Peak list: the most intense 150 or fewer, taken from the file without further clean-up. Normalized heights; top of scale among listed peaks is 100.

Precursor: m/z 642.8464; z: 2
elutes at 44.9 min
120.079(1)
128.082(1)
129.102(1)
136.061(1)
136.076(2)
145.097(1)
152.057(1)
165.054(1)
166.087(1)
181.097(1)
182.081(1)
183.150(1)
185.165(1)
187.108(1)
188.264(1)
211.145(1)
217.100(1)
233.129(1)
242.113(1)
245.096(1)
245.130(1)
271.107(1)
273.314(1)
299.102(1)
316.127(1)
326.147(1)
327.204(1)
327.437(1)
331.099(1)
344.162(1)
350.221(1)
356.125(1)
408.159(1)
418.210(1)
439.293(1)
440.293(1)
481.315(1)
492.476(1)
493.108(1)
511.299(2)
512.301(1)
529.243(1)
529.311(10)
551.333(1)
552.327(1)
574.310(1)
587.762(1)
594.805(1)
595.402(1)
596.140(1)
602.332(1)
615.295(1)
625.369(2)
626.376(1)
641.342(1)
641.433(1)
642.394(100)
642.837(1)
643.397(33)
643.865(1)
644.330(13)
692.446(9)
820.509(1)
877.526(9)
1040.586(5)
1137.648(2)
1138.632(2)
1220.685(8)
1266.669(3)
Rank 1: M(+15.99)PYGQPRPPIL
Est. probability: 0.99
PTMs: oxidation on M1; Calculated monoisotopic mass: 1283.6696 Da; Mass error: +6.7 ppm; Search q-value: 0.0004; Taxon: Homo sapiens; Observed mass: 1283.678 Da
Peaks accounted for:
* 136.076 = imm(Y)
* 181.097 = b2-64
* 183.150 = internal PI-28
* 211.145 = internal PI
* 217.100 = a2
* 245.096 = b2
* 344.162 = b3-64
* 408.159 = b3
* 439.293 = y4
* 440.293 = y4 isotope
* 529.243 = b5-64
* 595.402 = y5
* 692.446 = y6
* 820.509 = y7
* 877.526 = y8
* 1040.586 = y9
* 1137.648 = y10

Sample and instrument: The analysed material came from Homo sapiens. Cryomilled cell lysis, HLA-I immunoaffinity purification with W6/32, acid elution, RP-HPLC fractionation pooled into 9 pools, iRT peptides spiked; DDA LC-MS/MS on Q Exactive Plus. Conditions of this sample: strain: C1R.B*35:01; material: B-lymphoblastoid cells; genotype: transfected with HLA-B*35:01; treatment: uninfected; extract: HLA class I peptides immunopurified with W6/32 antibody; fraction: pool 2. Protease treatment was omitted before the peptides were measured.